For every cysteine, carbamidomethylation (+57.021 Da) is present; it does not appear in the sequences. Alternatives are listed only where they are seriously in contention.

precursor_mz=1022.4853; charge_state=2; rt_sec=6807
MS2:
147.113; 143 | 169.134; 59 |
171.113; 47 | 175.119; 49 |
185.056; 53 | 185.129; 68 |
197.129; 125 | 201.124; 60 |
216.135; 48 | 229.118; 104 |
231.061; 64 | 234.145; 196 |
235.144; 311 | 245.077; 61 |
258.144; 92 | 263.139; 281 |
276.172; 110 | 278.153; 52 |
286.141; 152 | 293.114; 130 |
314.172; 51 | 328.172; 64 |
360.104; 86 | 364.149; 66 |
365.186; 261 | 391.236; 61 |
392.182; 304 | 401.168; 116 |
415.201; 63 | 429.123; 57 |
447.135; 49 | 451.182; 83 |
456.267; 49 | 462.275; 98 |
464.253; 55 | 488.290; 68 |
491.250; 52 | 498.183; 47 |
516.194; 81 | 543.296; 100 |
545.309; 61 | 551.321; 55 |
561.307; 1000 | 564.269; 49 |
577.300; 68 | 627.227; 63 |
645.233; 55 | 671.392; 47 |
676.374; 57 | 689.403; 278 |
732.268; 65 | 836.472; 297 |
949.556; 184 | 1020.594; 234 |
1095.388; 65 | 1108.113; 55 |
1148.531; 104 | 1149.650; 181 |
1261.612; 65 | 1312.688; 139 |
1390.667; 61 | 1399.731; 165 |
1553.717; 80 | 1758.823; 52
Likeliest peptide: DGIDDESYEAIFKPVMSK, probability 0.99
Monoisotopic mass: 2042.9507 Da; Intensity explained: 69%; Bonds covered: 14 of 17; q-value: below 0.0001; Source protein: Histone deacetylase 1 (Hdac1, O09106); Protein's organism: Mus musculus; Measured neutral mass: 2042.956 Da; Residues the ladder does not order: D1-I3, Y8-E9
Peak assignments: 147.113 [y1], 234.145 [y2], 365.186 [y3], 464.253 [y4], 561.307 [y5], 689.403 [y6], 836.472 [y7], 949.556 [y8], 1020.594 [y9], 1312.688 [y11], 1399.731 [y12], 1758.823 [y15], 286.141 [b3], 401.168 [b4], 516.194 [b5], 645.233 [b6], 732.268 [b7], 216.135 [y2-H2O], 543.296 [y5-H2O], 671.392 [y6-H2O], 498.183 [b5-H2O], 627.227 [b6-H2O], 258.144 [a3], 169.134 [internal PV-CO], 171.113 [internal GI], 185.129 [internal AI], 197.129 [internal PV], 201.124 [internal ID-CO], 229.118 [internal ID], 231.061 [internal DD], 245.077 [internal DE], 276.172 [internal FK], 293.114 [internal YE], 314.172 [internal EAI], 328.172 [internal PVM], 360.104 [internal DDE], 364.149 [internal YEA], 415.201 [internal PVMS], 447.135 [internal DDES], 451.182 [internal SYEA], 456.267 [internal KPVM]

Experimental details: The sample under study is from Mus musculus. Conditions of this sample: genotype: wild type. Peptides were produced with trypsin as the protease. Acquired with HCD fragmentation.